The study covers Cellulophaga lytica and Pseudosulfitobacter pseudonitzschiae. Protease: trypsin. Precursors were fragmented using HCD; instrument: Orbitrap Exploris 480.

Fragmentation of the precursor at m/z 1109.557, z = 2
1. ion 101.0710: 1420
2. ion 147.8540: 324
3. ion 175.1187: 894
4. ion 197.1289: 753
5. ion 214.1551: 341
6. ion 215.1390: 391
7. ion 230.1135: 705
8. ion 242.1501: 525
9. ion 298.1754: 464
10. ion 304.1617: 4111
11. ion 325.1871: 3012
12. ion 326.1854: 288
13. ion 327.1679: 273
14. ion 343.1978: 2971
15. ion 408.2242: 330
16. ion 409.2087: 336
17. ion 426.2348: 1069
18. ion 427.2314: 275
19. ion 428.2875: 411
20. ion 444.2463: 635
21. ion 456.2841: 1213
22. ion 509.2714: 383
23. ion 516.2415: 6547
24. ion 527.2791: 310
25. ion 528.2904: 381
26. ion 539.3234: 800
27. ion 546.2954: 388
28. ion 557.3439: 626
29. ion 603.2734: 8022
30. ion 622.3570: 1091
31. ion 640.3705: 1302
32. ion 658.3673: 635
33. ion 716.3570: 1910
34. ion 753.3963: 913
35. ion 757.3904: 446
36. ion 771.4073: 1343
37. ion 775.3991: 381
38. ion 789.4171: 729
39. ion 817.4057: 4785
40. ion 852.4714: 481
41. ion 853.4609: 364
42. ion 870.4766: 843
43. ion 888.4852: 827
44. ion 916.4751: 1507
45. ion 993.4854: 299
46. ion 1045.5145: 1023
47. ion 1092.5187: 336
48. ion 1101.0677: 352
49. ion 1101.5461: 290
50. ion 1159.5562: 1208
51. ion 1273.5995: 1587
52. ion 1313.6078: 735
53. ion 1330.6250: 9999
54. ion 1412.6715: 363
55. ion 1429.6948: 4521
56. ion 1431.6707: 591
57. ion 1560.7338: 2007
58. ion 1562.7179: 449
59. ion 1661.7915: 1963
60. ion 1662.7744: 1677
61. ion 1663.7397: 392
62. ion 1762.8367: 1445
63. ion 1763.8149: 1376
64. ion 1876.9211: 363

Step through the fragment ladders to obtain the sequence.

The 2+ precursor at m/z 1109.557 corresponds to a neutral mass of 2217.099 Da.

y ladder as read from the C-terminus, with water plus a proton (19.018) as the base:
y1 175.1187: +156.1009 = R
y2 304.1617: +129.0430 = E
y4 516.2415: +212.0798 = tentatively D + P, order unknown
y5 603.2734: +87.0319 = S
y6 716.3570: +113.0836 = L/I
y7 817.4057: +101.0487 = T
y8 916.4751: +99.0694 = V
y9 1045.5145: +129.0394 = E
y10 1159.5562: +114.0417 = N
y11 1273.5995: +114.0433 = N
y12 1330.6250: +57.0255 = G
y13 1429.6948: +99.0698 = V
y14 1560.7338: +131.0390 = M
y15 1661.7915: +101.0577 = T
y16 1762.8367: +101.0452 = T
Subtracting the last y ion from MH+: 455.27 = residues left unassigned

b ladder from the N-terminus, baseline proton = 1.007:
b2 215.1390: +214.1317 = tentatively L/I + T, order unknown
b3 343.1978: +128.0588 = Q
b4 456.2841: +113.0863 = L/I
b? 789.4171: +333.1330 = tentatively F + W, or M(+15.99) + W, order unknown
b? 888.4852: +99.0681 = V

From these steps alone: [214.1317 Da]QLTTMVGNNEVTLS[212.0798 Da]ER. L stands for leucine or isoleucine, which have the same mass.

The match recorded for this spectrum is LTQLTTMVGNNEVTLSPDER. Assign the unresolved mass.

LT weighs 214.132, for the gap of 214.1317.
PD weighs 212.080, for the gap of 212.0798.
The peptide's calculated mass is 2217.095 Da.

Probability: 99%
What each peak is:
ion	m/z
y12	1330.63
y5	603.27
y4	516.24
y7	817.41
y13	1429.69
y2	304.16
b3-H2O	325.19
b3	343.20
y14	1560.73
y15	1661.79
y6	716.36
y11	1273.60
y8	916.48
y16	1762.84
imm Q	101.07
b7-H2O	771.41
b6-H2O	640.37
b4	456.28
y10	1159.56
y9	1045.51
y1	175.12
b8-H2O	870.48
b8	888.49
b5-H2O	539.32
b2-H2O	197.13
y12-NH3	1313.61
b7	789.42
TQ internal	230.11
TQLT internal	444.25
QL internal	242.15
LSP internal	298.18
a4	428.29
b2	215.14
y13-NH3	1412.67
QL-CO internal	214.16
y18-H2O^2	993.49